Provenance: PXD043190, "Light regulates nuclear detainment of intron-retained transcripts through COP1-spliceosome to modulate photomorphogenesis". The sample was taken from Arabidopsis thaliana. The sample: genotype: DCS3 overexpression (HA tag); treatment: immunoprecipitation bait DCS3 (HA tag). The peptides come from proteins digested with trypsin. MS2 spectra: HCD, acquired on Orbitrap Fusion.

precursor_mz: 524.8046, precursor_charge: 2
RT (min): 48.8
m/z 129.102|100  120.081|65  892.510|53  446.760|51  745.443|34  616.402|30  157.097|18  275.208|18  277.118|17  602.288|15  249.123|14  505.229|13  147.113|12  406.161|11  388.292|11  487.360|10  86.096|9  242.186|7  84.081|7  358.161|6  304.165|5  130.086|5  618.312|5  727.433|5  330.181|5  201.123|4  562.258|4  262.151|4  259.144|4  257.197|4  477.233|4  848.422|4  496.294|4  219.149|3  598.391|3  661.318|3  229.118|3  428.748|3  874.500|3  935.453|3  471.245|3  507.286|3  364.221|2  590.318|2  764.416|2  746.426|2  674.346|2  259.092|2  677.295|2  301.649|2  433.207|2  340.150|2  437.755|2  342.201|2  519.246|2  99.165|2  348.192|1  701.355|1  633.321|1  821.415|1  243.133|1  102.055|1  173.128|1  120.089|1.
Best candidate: GVFEEVIKK (99%)
Modified residues: none | Monoisotopic mass: 1047.5964 Da | Precursor error: -1.7 ppm | Observed mass: 1047.595 Da | Residues the ladder does not order: none
Peak annotations: 147.113 -> y1+, 275.208 -> y2+, 388.292 -> y3+, 487.360 -> y4+, 616.402 -> y5+, 745.443 -> y6+, 892.510 -> y7+, 446.760 -> y7++, 496.294 -> y8++, 157.097 -> b2+, 304.165 -> b3+, 433.207 -> b4+, 661.318 -> b6+, 130.086 -> y1-NH3+, 257.197 -> y2-H2O+, 598.391 -> y5-H2O+, 727.433 -> y6-H2O+, 364.221 -> y6-H2O++, 874.500 -> y7-H2O+, 437.755 -> y7-H2O++, 129.102 -> a2+, 633.321 -> a6+, 201.123 -> int(EV-CO), 229.118 -> int(EV), 242.186 -> int(IK), 249.123 -> int(FE-CO), 259.092 -> int(EE), 277.118 -> int(FE), 340.150 -> int(EEV-H2O), 342.201 -> int(EVI), 358.161 -> int(EEV), 406.161 -> int(FEE), 471.245 -> int(EEVI), 505.229 -> int(VFEE), 84.081 -> imm. K-NH3, 86.096 -> imm. L/I, 102.055 -> imm. E, 120.081 -> imm. F